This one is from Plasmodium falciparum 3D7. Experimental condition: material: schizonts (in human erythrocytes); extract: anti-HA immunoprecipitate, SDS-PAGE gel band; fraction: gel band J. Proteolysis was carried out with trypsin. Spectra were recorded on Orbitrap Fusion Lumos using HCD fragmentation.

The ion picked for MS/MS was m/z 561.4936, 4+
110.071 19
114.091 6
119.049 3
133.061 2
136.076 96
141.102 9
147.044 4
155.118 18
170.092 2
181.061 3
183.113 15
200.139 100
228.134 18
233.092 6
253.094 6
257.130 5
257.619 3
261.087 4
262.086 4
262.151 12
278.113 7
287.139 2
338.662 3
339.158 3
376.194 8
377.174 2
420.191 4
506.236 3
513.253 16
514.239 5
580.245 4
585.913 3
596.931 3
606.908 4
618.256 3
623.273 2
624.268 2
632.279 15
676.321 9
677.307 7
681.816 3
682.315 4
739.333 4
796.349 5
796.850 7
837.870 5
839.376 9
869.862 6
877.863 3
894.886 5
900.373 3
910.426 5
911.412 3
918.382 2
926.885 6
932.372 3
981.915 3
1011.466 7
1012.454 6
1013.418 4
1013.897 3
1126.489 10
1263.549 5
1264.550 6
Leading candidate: NIYNM(+15.99)NN(+0.98)VHDTAYYHNSR (75%); else NIYNM(+15.99)N(+0.98)NVHDTAYYHNSR (20%)
The peaks do not settle the modification site.
Measured neutral mass: 2241.945 Da
Fragment ions for the first candidate: Imm-H (110.07), Imm-Y (136.08), a2 (200.14), b2 (228.13), internal-HD (253.09), y4(2+) (257.13), internal-NM(+15.99) (262.09), y2 (262.15), internal-YN (278.11), y5(2+) (338.66), y3 (376.19), y6(2+) (420.19), y8(2+) (506.24), y4 (513.25), y14(3+) (580.25), y15(3+) (618.26), y10(2+) (632.28), y5 (676.32), y11(2+) (681.82), y11(2+) M+1 (682.32), y12(2+) (739.33), y13(2+) (796.35), y13(2+) M+1 (796.85), y14-CH4SO(2+) (837.87), y6 (839.38), y14(2+) (869.86), y15-CH4SO(2+) (894.89), y7 (910.43), y15-NH3(2+) (918.38), y15(2+) (926.89), y8 (1011.47), y9 (1126.49), y10 (1263.55), y10 M+1 (1264.55)